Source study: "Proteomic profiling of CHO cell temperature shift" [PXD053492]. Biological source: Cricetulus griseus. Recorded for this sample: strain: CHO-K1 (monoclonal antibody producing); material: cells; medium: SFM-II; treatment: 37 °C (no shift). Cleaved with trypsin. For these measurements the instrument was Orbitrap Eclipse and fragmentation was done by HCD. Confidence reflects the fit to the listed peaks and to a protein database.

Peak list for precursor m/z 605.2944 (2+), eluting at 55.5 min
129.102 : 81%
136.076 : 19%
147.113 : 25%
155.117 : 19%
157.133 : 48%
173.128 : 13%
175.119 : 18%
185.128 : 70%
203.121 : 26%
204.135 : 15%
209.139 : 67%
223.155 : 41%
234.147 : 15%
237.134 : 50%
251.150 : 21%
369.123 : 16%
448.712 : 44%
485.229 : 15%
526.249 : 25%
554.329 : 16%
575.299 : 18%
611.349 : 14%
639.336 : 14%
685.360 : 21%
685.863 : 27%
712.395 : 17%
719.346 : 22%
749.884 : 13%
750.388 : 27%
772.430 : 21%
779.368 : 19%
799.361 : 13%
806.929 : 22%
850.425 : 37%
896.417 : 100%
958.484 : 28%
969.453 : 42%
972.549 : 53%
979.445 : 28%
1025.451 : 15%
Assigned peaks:
m/z 129.10: y1-H2O
m/z 136.08: imm Y
m/z 147.11: y1
m/z 157.13: a2
m/z 185.13: b2
m/z 234.15: y2
m/z 448.71: y7++
m/z 526.25: y4
m/z 639.34: y5
m/z 799.36: y6
m/z 896.42: y7
m/z 1025.45: y8
Assignment: LAEPC(+57.02)IYESK
Certainty: confident
Alternative assignments: none
Chemical formula: C53H84N12O18S
Error: -0.4 ppm
Explained intensity: 39%
Bond coverage: 7 of 9
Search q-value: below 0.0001
Apparently also in the isolation window: HVFLTGPPGVGK, charge 2, m/z 604.84; its peaks: y2 204.14, b2 237.13, y6 554.33, y7 611.35, y8 712.40, y10 972.55